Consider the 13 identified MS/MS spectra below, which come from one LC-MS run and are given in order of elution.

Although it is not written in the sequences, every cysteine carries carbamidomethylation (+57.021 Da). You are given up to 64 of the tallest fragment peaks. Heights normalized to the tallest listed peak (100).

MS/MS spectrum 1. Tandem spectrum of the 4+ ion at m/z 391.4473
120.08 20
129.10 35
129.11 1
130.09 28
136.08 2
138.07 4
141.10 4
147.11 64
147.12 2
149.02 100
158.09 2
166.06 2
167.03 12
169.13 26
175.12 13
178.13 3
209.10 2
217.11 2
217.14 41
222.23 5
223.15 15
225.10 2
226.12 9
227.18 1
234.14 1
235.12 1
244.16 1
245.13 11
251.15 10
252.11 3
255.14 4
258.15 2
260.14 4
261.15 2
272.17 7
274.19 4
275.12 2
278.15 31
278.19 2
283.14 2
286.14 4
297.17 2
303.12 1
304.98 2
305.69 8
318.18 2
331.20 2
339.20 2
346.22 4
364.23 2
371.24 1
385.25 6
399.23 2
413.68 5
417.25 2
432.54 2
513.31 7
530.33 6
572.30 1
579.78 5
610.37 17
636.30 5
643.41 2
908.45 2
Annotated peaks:
175.12: y1 +R
272.17: y2 +P
385.25: y3 +L
513.31: y4 +Q
610.37: y5 +P
305.69: y5 2+
579.78: y9 2+
432.54: y10 3+ +H
158.09: y1-NH3
255.14: y2-NH3
297.17: y5-NH3 2+
169.13: a2
129.11: immonium R
Proposed peptide: VPAHHNCHPQLPR (confident)
Modifications: only the fixed ones | Theoretical neutral mass: 1561.7684 Da | Stretches of unproven order: V1-A3, H5-H8

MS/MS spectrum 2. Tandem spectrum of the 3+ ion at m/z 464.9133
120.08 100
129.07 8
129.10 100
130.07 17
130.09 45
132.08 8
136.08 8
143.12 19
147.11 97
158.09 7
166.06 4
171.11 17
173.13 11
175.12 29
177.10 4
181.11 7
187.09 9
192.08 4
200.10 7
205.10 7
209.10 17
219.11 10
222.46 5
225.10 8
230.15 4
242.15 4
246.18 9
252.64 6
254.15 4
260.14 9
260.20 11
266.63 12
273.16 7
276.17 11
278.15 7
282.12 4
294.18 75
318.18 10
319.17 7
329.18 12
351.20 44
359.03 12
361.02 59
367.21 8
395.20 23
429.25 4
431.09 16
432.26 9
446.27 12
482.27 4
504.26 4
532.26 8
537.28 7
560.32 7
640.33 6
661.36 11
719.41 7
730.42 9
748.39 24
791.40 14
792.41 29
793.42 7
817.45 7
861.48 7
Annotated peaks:
175.12: y1 +R
661.36: y6
748.39: y7 +S
861.48: y8 +L
225.10: b2 +HS
282.12: b3 +G
395.20: b4 +I
532.26: b5 +H
266.63: b5 2+
158.09: y1-NH3
367.21: a4
504.26: a5
Proposed peptide: HSGIHLSSGTLQR (probable)
Modifications: none | Theoretical neutral mass: 1391.7270 Da | Stretches of unproven order: H1-S2, S8-Q12

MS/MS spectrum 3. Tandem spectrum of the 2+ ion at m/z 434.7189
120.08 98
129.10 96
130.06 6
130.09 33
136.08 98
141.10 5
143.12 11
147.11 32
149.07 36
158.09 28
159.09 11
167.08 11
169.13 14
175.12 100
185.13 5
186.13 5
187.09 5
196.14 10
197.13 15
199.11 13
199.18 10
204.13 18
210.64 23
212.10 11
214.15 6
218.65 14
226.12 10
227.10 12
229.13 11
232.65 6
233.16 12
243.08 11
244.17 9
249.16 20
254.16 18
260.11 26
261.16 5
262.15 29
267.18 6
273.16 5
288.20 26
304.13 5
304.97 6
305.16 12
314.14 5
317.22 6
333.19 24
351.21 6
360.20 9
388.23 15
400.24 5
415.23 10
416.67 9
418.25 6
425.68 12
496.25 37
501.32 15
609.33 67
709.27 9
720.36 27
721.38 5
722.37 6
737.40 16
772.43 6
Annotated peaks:
175.12: y1 +R
262.15: y2 +S
333.19: y3 +A
496.25: y4 +Y
609.33: y5 +L
737.40: y6 +Q
260.11: b2 +MQ
158.09: y1-NH3
720.36: y6-NH3
360.20: y6-H2O 2+
243.08: b2-NH3
136.08: immonium Y
Proposed peptide: MQLYASR (confident)
Modifications: none | Theoretical neutral mass: 867.4273 Da | Stretches of unproven order: none

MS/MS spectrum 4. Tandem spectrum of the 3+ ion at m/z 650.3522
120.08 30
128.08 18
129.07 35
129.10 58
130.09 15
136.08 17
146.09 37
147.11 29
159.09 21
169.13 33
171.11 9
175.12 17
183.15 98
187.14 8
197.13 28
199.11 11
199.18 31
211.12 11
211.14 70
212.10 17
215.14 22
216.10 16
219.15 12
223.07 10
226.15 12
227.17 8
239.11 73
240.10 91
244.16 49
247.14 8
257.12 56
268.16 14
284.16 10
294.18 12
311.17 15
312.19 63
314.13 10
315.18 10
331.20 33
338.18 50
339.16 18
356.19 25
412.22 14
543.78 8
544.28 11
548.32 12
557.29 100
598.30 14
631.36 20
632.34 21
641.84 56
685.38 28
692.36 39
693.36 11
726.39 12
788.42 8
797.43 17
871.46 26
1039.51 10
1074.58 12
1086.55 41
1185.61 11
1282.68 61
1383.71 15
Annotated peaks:
147.11: y1 +K
244.16: y2 +P
331.20: y3 +S
557.29: y5 +PE
685.38: y6 +K
871.46: y7 +W
1086.55: y9 +SQ
543.78: y9 2+
1185.61: y10 +V
1282.68: y11 +P
641.84: y11 2+
1383.71: y12 +T
692.36: y12 2+
797.43: y14 2+ +PI
257.12: b2 +QQ
356.19: b3 +V
129.10: y1-H2O
130.09: y1-NH3
226.15: y2-H2O
788.42: y14-H2O 2+
239.11: b2-H2O
240.10: b2-NH3
338.18: b3-H2O
339.16: b3-NH3
548.32: b5-H2O
169.13: int VP-CO
171.11: int TP-CO
183.15: int PI-CO
187.14: int IT-CO
197.13: int VP
199.11: int TP
211.14: int PI
215.14: int IT
216.10: int SQ
284.16: int PVS
294.18: int PIT-H2O
312.19: int PIT
314.13: int PES
315.18: int WK
412.22: int PVSQ
598.30: int PVSQW
726.39: int PVSQWK
159.09: immonium W
544.28: y9 2+ isotope
Proposed peptide: QQVPITPVSQWKPESPK (confident)
Modifications: none | Theoretical neutral mass: 1948.0418 Da | Stretches of unproven order: P4-I5, S9-Q10, P13-E14

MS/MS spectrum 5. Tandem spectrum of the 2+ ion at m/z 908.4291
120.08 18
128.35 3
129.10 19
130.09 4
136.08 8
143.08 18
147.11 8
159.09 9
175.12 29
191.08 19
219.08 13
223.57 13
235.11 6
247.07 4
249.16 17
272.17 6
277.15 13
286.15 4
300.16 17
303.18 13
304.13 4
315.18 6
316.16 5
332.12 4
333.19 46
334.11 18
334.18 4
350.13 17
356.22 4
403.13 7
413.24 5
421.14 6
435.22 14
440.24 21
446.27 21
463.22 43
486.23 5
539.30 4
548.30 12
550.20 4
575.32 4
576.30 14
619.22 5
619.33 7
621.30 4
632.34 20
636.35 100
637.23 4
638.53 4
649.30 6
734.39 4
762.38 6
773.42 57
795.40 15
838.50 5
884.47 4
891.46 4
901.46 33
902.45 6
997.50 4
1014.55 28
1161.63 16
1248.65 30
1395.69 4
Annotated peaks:
175.12: y1 +R
303.18: y2 +Q
440.24: y3 +H
539.30: y4 +V
636.35: y5 +P
773.42: y6 +H
901.46: y7 +Q
1014.55: y8 +L
1161.63: y9 +F
1248.65: y10 +S
219.08: b2 +SM
334.11: b3 +D
421.14: b4 +S
286.15: y2-NH3
619.33: y5-NH3
403.13: b4-H2O
550.20: b5-H2O
637.23: b6-H2O
191.08: a2
235.11: int SF
247.07: int MD
332.12: int DSF-H2O
350.13: int DSF
120.08: immonium F
Proposed peptide: SMDSFSFLQHPVHQR (confident)
Modifications: none | Theoretical neutral mass: 1814.8522 Da | Stretches of unproven order: S1-M2

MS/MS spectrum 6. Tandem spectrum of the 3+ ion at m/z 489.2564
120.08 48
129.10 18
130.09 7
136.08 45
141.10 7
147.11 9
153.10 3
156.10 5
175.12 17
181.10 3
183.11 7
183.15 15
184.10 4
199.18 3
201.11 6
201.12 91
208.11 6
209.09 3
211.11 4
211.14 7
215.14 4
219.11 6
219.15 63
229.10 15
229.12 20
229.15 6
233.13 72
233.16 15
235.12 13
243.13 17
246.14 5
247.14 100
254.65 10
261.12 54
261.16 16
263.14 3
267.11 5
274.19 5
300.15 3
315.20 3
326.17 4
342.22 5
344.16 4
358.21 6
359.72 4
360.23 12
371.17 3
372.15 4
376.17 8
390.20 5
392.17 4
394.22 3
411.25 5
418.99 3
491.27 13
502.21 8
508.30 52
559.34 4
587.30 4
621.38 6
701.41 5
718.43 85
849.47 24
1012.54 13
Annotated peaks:
175.12: y1 +R
274.19: y2 +V
411.25: y3 +H
508.30: y4 +P
254.65: y4 2+
621.38: y5 +L
718.43: y6 +P
359.72: y6 2+
849.47: y7 +M
1012.54: y8 +Y
229.12: b2 +DL
394.22: y3-NH3
491.27: y4-NH3
701.41: y6-NH3
211.11: b2-H2O
201.12: a2
392.17: int PYM
136.08: immonium Y
Proposed peptide: DLQPYMPLPHVR (confident)
Modifications: none | Theoretical neutral mass: 1464.7548 Da | Stretches of unproven order: D1-L2, Q3-P4

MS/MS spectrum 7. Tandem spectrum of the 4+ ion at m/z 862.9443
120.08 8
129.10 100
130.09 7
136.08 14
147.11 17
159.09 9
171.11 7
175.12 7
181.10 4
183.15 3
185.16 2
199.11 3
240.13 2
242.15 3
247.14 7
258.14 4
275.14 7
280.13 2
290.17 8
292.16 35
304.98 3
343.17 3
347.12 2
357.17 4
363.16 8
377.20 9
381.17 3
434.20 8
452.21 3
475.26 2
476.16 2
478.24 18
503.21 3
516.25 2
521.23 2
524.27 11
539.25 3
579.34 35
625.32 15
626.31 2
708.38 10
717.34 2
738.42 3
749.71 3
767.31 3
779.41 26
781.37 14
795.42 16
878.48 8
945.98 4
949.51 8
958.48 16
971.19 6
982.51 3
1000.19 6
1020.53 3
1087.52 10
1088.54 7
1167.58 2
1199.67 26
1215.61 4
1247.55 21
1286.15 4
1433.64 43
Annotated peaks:
175.12: y1 +R
579.34: y5
290.17: y5 2+
708.38: y6 +E
779.41: y7 +A
878.48: y8 +V
949.51: y9 +A
475.26: y9 2+
280.13: b3 +(pyro)-QAP
381.17: b4 +T
452.21: b5 +A
539.25: b6 +S
1286.15: b28 2+
363.16: b4-H2O
434.20: b5-H2O
521.23: b6-H2O
242.15: int AAV
357.17: int PTAS
136.08: immonium Y
Proposed peptide: (pyro)-QAPTASPASSAGHAVEVRPGLYLGGAAAVAEPGHLR (probable)
Modifications: cyclisation to pyroglutamate on the N-terminus | Theoretical neutral mass: 3447.7647 Da | Stretches of unproven order: Q1-P3, P7-A27, P32-L35

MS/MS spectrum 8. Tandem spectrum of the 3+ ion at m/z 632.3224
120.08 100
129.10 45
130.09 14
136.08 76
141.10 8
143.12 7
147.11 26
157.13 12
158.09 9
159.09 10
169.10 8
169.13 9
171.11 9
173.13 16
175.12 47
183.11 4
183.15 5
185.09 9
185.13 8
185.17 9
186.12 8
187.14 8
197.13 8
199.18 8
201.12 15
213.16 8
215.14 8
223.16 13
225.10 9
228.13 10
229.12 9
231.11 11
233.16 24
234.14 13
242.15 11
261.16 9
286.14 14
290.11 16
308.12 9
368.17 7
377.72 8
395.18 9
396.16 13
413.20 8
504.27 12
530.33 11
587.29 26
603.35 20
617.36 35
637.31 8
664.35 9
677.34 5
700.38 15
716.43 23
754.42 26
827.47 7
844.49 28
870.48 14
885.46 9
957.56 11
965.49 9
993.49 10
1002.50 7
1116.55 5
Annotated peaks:
175.12: y1 +R
530.33: y4 +LLE
617.36: y5 +S
754.42: y6 +H
377.72: y6 2+
885.46: y7 +M
413.20: b3 +QFH
158.09: y1-NH3
395.18: b3-H2O
396.16: b3-NH3
637.31: b5-NH3
993.49: b8-NH3
120.08: immonium F
Proposed peptide: QFHIQLNEMHSLLER (probable)
Modifications: none | Theoretical neutral mass: 1893.9520 Da | Stretches of unproven order: Q1-H3, I4-E8, L12-E14

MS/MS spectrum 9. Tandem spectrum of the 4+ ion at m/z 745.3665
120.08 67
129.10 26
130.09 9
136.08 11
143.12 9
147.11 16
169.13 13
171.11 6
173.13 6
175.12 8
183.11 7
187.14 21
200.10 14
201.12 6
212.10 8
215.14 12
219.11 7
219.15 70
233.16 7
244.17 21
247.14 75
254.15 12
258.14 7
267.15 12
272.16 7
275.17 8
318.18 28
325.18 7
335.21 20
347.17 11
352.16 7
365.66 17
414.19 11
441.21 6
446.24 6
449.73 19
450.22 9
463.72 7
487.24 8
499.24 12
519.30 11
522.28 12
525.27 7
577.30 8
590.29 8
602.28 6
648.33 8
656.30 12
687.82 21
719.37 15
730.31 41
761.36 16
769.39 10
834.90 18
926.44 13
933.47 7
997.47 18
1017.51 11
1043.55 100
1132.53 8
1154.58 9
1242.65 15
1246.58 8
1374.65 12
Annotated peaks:
147.11: y1 +K
244.17: y2 +P
487.24: y4 +EN
602.28: y5 +D
1017.51: y9
1246.58: y11 +ND
1374.65: y13 +GA
687.82: y13 2+
761.36: y14 2+ +F
834.90: y15 2+ +F
730.31: b7
365.66: b7 2+
414.19: b8 2+ +P
926.44: b9 +V
463.72: b9 2+
997.47: b10 +A
499.24: b10 2+
129.10: y1-H2O
130.09: y1-NH3
933.47: b10-CH4SO
590.29: b12-H2O 2+
212.10: int GPG
254.15: int AVT-H2O
272.16: int AVT
352.16: int FFG
120.08: immonium F
Proposed peptide: KGPGM(ox)ENPVAVTIFFGANDSSLKDENPK (probable)
Modifications: oxidation on M5 | Theoretical neutral mass: 2977.4491 Da | Stretches of unproven order: K1-N7, V11-I13, G16-A17, N18-D19, S20-K23, E25-N26
Looks chimeric with: VFAQPNLAEMIQK (2+, m/z 744.89): b2 247.14, y2 275.17, b3 318.18, b4 446.24, y5 648.33, y6 719.37, y9 1043.55, y11 1242.65

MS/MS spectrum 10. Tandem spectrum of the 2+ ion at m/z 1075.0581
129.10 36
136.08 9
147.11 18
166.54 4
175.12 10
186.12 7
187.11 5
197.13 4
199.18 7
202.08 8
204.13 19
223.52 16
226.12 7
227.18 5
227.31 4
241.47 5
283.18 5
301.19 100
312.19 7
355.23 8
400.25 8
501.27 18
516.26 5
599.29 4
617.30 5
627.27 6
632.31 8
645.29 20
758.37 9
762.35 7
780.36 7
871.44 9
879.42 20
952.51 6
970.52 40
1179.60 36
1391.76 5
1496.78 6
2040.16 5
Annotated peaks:
147.11: y1 +K
204.13: y2 +G
301.19: y3 +P
400.25: y4 +V
1179.60: y11
1391.76: y13 +LV
202.08: b2 +SN
645.29: b6
758.37: b7 +L
871.44: b8 +L
970.52: b9 +V
129.10: y1-H2O
186.12: y2-H2O
187.11: y2-NH3
283.18: y3-H2O
627.27: b6-H2O
952.51: b9-H2O
197.13: int VP
199.18: int LL-CO
227.18: int LL
312.19: int PLT
617.30: int PLTSSM
136.08: immonium Y
Proposed peptide: SNEGKELLVPLTSSMYVPGK (probable)
Modifications: none | Theoretical neutral mass: 2148.1137 Da | Stretches of unproven order: S1-N2, E3-E6, P10-Y16

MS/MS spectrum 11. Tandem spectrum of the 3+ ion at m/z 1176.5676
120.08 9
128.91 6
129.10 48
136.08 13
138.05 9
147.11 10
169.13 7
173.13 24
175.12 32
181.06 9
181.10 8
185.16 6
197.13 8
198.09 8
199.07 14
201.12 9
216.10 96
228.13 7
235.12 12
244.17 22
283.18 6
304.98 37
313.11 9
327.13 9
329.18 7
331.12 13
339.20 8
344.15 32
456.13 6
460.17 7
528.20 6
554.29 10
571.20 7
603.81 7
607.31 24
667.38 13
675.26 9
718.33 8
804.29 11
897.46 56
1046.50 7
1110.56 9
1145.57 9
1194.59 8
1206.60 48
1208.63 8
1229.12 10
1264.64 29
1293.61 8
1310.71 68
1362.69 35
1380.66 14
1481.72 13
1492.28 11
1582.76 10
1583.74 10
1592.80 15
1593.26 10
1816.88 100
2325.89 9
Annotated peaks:
175.12: y1 +R
897.46: y7
1206.60: y10 +PPD
603.81: y10 2+
1293.61: y11 +S
1380.66: y12 +S
1481.72: y13 +T
1582.76: y14 +T
1816.88: y16 +PH
1229.12: y22 2+
1264.64: y23 2+ +A
1362.69: y25 2+ +PV
1592.80: y29 2+
216.10: b2 +SQ
344.15: b3 +Q
675.26: b6 +SDE
804.29: b7 +E
1583.74: b15
198.09: b2-H2O
199.07: b2-NH3
327.13: b3-NH3
528.20: b5-H2O
169.13: int PV-CO
197.13: int PV
235.12: int PH
313.11: int QSD-H2O
329.18: int SQL
331.12: int QSD
339.20: int PVAA
460.17: int QSDE
120.08: immonium F
Proposed peptide: SQQSDEEPVAASQLLKPHTTSSPPDMSPFFLR (probable)
Modifications: none | Theoretical neutral mass: 3526.7038 Da | Stretches of unproven order: S1-Q2, S4-E6, P8-V9, A11-L15, P17-H18, P23-D25, M26-L31

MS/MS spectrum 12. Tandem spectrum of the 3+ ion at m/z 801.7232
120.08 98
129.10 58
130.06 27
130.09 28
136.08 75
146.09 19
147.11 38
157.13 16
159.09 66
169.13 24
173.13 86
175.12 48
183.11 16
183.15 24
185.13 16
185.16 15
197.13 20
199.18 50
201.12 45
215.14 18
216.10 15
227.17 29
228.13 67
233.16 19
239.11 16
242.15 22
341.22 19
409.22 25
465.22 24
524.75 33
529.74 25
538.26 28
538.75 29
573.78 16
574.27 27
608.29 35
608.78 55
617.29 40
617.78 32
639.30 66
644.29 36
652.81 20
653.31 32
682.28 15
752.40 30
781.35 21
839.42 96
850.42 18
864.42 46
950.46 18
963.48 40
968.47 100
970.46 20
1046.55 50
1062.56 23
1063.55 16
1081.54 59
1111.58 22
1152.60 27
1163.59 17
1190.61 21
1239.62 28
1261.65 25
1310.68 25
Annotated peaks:
175.12: y1 +R
409.22: y3 +FS
538.26: y4 +E
639.30: y5 +T
752.40: y6 +L
839.42: y7 +S
968.47: y8 +E
1081.54: y9 +L
1152.60: y10 +A
1239.62: y11 +S
1310.68: y12 +A
950.46: y8-H2O
1063.55: y9-H2O
239.11: b2-H2O
465.22: b8-NH3 2+
538.75: b9-NH3 2+
573.78: b10-H2O 2+
574.27: b10-NH3 2+
617.29: b11-H2O 2+
617.78: b11-NH3 2+
652.81: b12-H2O 2+
653.31: b12-NH3 2+
157.13: int AL-CO
173.13: int SL-CO
183.11: int SL-H2O
185.13: int AL
197.13: int LT-H2O
201.12: int SL
215.14: int LT
242.15: int QI
120.08: immonium F
Proposed peptide: QQIQHHSSFASALESLTEFSR (confident)
Modifications: none | Theoretical neutral mass: 2402.1615 Da | Stretches of unproven order: Q1-F9, F19-S20

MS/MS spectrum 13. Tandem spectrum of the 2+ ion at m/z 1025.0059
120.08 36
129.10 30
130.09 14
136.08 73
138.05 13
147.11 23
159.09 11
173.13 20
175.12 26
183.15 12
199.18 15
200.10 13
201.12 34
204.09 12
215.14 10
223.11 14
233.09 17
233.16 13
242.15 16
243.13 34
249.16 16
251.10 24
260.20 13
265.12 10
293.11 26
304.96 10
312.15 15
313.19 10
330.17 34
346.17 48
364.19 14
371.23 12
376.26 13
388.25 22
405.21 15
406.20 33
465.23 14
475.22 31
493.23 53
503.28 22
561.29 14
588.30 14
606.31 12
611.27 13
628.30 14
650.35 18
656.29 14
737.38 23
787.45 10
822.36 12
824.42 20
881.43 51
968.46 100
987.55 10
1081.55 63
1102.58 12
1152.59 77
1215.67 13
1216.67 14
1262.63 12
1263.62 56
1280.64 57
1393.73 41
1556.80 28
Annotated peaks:
147.11: y1 +K
260.20: y2 +I
388.25: y3 +Q
503.28: y4 +D
650.35: y5 +F
737.38: y6 +S
824.42: y7 +S
881.43: y8 +G
1152.59: y11 +ALS
1280.64: y12 +Q
1393.73: y13 +I
1556.80: y14 +Y
251.10: b2 +YS
364.19: b3 +L
493.23: b4 +E
656.29: b5 +Y
968.46: b8 +IQA
1081.55: b9 +L
129.10: y1-H2O
130.09: y1-NH3
371.23: y3-NH3
1262.63: y12-H2O
1263.62: y12-NH3
233.09: b2-H2O
346.17: b3-H2O
475.22: b4-H2O
223.11: a2
465.23: a4
628.30: a5
173.13: int SL-CO
200.10: int QA
201.12: int SL
215.14: int LE-CO
242.15: int IQ
243.13: int LE
265.12: int EY-CO
293.11: int EY
312.15: int SLE-H2O
313.19: int IQA
330.17: int SLE
405.21: int YIQ
406.20: int LEY
120.08: immonium F
136.08: immonium Y
Proposed peptide: YSLEYIQALSGSSFDQIK (confident)
Modifications: none | Theoretical neutral mass: 2048.0102 Da | Stretches of unproven order: Y1-S2

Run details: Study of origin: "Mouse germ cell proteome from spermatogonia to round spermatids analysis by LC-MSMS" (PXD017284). Sample source (organism): Mus musculus. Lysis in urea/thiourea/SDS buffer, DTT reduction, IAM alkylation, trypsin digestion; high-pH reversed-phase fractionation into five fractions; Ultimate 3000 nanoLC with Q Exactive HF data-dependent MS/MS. Experimental condition: material: male germ cells; fraction: fraction 4. Digestion protease: trypsin. Spectra were recorded on Q Exactive HF using HCD fragmentation.